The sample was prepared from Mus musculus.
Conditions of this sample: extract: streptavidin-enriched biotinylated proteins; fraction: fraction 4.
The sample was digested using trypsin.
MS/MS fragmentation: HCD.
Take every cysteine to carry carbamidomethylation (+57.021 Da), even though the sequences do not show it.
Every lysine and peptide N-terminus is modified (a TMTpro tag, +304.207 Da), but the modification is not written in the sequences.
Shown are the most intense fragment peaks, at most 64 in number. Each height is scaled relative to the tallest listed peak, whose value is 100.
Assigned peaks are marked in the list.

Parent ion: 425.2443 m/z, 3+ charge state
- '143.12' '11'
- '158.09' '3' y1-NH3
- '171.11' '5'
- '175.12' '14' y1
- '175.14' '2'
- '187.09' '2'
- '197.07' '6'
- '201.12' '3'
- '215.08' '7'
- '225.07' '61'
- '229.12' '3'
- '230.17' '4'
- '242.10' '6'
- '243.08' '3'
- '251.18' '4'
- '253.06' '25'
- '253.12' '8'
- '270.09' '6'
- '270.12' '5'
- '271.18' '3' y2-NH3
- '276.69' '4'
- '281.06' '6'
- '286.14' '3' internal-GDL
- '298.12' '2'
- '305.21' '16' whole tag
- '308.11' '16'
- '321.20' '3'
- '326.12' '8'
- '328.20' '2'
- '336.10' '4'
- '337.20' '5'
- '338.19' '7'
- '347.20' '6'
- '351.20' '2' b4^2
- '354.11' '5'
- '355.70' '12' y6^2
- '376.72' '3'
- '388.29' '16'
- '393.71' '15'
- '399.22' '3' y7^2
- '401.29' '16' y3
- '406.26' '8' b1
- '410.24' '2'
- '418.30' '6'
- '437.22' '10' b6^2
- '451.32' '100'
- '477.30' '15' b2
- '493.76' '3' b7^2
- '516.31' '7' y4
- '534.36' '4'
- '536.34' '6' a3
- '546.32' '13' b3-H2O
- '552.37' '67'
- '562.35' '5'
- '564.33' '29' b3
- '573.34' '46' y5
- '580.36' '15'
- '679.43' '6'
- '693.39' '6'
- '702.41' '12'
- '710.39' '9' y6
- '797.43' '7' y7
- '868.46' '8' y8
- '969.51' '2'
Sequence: TASHGDLIR 0.99
Modified residues: only the fixed ones
Molecular formula: C48[13C]7H93N15[15N]2O17
Calculated mass: 1272.7111 Da
Cleavages seen: 8 of 8
Precursor neutral mass: 1272.711 Da
Order taken from the database: none